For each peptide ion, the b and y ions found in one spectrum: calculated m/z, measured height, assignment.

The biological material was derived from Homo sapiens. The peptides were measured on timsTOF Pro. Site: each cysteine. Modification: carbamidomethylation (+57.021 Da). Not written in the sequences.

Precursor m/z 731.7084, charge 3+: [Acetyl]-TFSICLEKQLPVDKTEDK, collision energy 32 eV
1172.616 = 279 "y10"
1149.561 = 853 "b9"
1044.557 = 941 "y9"
1021.502 = 574 "b8"
931.473 = 1000 "y8"
834.420 = 647 "y7"
680.352 = 574 "b11++"
586.812 = 824 "y10++"
575.284 = 882 "b9++"
522.782 = 706 "y9++"
466.240 = 882 "y8++"

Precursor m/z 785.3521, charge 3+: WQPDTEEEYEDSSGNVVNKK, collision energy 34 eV
1468.691 = 74 "y13"
1339.649 = 145 "y12"
1176.585 = 65 "y11"
1104.472 = 181 "b19++"
1047.543 = 129 "y10"
1020.456 = 1000 "y18++"
1015.400 = 116 "b8"
971.929 = 152 "y17++"
932.516 = 84 "y9"
914.416 = 255 "y16++"
845.484 = 100 "y8"
799.371 = 90 "y14++"
758.452 = 123 "y7"
734.849 = 181 "y13++"
701.430 = 181 "y6"
670.328 = 177 "y12++"
527.225 = 129 "b4"
524.275 = 152 "y10++"
488.319 = 223 "y4"
423.246 = 68 "y8++"
389.251 = 145 "y3"
315.145 = 587 "b2"

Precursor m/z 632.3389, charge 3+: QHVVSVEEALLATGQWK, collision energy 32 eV
1116.605 = 212 "y10"
1092.568 = 490 "b10"
987.562 = 423 "y9"
979.484 = 721 "b9"
916.525 = 192 "y8"
908.447 = 442 "b8"
803.441 = 519 "y7"
779.405 = 779 "b7"
716.378 = 433 "y13++"
690.357 = 1000 "y6"
650.362 = 404 "b6"
623.327 = 539 "y11++"
619.320 = 539 "y5"
603.330 = 481 "b11++"
558.806 = 317 "y10++"
551.294 = 394 "b5"
518.272 = 596 "y4"
490.246 = 289 "b9++"
464.262 = 433 "b4"
461.251 = 461 "y3"
454.727 = 779 "b8++"
365.193 = 558 "b3"
333.192 = 942 "y2"
266.125 = 192 "b2"

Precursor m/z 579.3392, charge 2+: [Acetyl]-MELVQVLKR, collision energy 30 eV
984.620 = 60 "y8"
855.577 = 205 "y7"
742.493 = 437 "y6"
742.380 = 305 "b6"
643.425 = 1000 "y5"
643.312 = 371 "b5"
515.366 = 298 "y4"
515.253 = 271 "b4"
416.298 = 464 "y3"
416.185 = 808 "b3"
303.214 = 391 "y2"
303.101 = 205 "b2"

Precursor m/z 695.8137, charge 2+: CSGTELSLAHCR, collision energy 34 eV
1230.590 = 461 "y11"
1143.557 = 808 "y10"
1086.536 = 256 "y9"
985.488 = 192 "y8"
856.446 = 782 "y7"
743.362 = 1000 "y6"
656.330 = 846 "y5"
648.266 = 115 "b6"
543.246 = 744 "y4"
535.182 = 346 "b5"
472.209 = 987 "y3"
406.139 = 795 "b4"
335.150 = 923 "y2"
305.091 = 308 "b3"